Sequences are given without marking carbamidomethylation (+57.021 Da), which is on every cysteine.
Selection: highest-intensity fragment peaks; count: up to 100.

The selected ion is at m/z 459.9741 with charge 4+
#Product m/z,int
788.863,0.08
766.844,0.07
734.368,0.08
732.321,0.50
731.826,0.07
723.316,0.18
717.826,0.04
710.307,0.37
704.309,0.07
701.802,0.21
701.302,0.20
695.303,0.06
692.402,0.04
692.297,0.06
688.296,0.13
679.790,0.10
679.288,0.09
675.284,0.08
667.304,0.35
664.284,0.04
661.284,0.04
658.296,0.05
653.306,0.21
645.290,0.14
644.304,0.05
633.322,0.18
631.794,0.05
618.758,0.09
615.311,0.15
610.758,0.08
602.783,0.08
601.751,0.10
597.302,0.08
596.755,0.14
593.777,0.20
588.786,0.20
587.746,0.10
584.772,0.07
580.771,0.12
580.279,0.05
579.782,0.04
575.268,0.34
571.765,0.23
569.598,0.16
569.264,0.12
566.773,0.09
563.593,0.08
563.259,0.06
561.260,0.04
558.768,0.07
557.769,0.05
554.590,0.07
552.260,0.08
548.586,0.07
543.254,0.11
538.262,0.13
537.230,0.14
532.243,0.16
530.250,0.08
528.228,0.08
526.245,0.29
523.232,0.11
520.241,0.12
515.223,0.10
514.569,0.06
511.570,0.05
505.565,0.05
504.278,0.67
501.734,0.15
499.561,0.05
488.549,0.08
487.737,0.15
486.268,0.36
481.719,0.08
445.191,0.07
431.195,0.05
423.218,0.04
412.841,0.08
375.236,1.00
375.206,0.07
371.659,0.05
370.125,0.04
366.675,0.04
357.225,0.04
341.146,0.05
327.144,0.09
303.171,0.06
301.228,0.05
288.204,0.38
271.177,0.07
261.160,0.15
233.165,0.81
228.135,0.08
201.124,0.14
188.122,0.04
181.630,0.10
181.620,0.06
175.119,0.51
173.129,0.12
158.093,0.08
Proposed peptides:
1. LFIGGLSFETTEESLR with a calcium ion in place of two protons (+37.947 Da) (unlocalised): 0.90
Protein match: Heterogeneous nuclear ribonucleoproteins A2/B1 (Hnrnpa2b1, A0A8C2MXI6)
Taxon: Cricetulus griseus
Observed mass: 1835.867 Da
Peaks accounted for: 158.093: y1-NH3; 175.119: y1; 188.122: y3++; 228.135: IGG internal; 233.165: a2; 261.160: b2; 271.177: y2-NH3; 288.204: y2; 357.225: y3-H2O; 375.206: FIGG internal; 375.236: y3; 486.268: y4-H2O; 504.278: y4; 615.311: y5-H2O; 618.758: y10++; 633.322: y5; 695.303: y12-NH3++; 723.316: y13-H2O++; 732.321: y13++; 734.368: y6; 788.863: y14++

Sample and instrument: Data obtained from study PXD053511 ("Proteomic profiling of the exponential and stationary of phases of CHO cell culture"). Sample origin: Cricetulus griseus. Sample conditions: strain: CHO-K1GS (non-antibody producing); material: cell pellet; medium: CD FortiCHO with 4 mM L-glutamine; treatment: cycloheximide before harvest; dose: 100 µg/ml for 5 min; time: 96 h (exponential phase). Proteolysis was carried out with trypsin. Spectra were acquired by HCD fragmentation; the instrument was Orbitrap Eclipse.